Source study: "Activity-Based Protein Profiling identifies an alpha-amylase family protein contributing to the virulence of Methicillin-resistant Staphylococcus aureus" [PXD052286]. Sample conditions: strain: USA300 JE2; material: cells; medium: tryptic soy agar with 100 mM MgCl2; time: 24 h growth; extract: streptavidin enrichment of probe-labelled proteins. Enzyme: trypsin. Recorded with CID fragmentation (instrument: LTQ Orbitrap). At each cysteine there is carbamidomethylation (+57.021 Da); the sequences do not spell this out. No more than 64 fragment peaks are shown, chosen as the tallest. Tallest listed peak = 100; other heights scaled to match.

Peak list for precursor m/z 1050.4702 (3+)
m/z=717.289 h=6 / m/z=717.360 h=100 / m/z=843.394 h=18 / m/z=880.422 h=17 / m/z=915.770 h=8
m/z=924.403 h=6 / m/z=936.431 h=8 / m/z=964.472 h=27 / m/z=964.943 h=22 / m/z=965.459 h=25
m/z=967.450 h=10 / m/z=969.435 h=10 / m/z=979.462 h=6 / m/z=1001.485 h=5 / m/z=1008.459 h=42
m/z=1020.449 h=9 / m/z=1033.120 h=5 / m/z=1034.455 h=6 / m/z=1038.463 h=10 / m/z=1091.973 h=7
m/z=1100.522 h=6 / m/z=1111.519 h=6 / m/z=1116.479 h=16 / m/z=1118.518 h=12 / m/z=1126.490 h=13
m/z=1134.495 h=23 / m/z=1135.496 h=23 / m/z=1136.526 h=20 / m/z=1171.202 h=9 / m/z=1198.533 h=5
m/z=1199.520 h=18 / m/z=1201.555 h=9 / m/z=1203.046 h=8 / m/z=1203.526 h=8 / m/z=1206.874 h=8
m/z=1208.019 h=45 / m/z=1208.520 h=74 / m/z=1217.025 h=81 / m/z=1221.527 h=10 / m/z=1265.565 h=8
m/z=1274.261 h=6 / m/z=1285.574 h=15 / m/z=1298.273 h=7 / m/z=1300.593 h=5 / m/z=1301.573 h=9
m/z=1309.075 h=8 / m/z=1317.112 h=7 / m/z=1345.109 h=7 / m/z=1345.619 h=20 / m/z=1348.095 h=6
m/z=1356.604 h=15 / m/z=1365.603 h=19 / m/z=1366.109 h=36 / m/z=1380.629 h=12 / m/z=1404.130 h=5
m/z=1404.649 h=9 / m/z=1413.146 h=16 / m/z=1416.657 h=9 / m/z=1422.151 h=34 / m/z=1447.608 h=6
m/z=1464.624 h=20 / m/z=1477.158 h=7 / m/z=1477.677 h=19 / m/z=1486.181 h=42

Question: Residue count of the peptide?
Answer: A total of 30 residues.

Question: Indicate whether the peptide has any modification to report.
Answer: Negative.

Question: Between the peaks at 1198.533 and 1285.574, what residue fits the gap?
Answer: Subtraction gives 87.041, which matches the residue mass of serine (S) (87.032).

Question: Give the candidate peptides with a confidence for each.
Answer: SCAAAGTECLISGWGNTKSSGSSYPSLLQC
Assignment confidence: 99%

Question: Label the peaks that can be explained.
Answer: 717.360 y(6)+ | 843.394 y(16)++ | 880.422 y(7)+ | 924.403 b(18)-NH3++ | 936.431 y(17)++ | 964.943 y(18)++ | 967.450 y(8)+ | 1008.459 y(19)++ | 1091.973 b(22)++ | 1111.519 y(10)+ | 1116.479 b(11)-H2O+ | 1126.490 b(23)-H2O++ | 1134.495 b(11)+ | 1135.496 b(23)++ | 1198.533 y(11)+ | 1201.555 y(22)++ | 1203.526 b(12)-H2O+ | 1208.019 b(24)-H2O++ | 1208.520 b(24)-NH3++ | 1217.025 b(24)++ | 1221.527 b(12)+ | 1265.565 b(25)++ | 1285.574 y(12)+ | 1309.075 b(26)++ | 1345.109 y(25)++ | 1345.619 y(25)++ isotope | 1356.604 b(27)-H2O++ | 1365.603 b(27)++ | 1366.109 b(27)++ isotope | 1380.629 y(26)++ | 1413.146 b(28)-H2O++ | 1422.151 b(28)++ | 1464.624 b(14)+ | 1477.158 b(29)-H2O++ | 1477.677 b(29)-NH3++ | 1486.181 b(29)++

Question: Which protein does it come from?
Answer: Trypsin (P00761, Sus scrofa), residues 116 to 145.

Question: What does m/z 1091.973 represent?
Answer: What appears at m/z 1091.973 is b(22)++, namely the first 22 residues (SCAAAGTECLISGWGNTKSSGS), charge 2+.

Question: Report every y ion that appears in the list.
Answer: y6, y7, y8, y10, y11, y12, y16, y17, y18, y19, y22, y25 and y26.

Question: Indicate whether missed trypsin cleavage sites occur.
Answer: Cleavage did not occur after K18; the total is 1.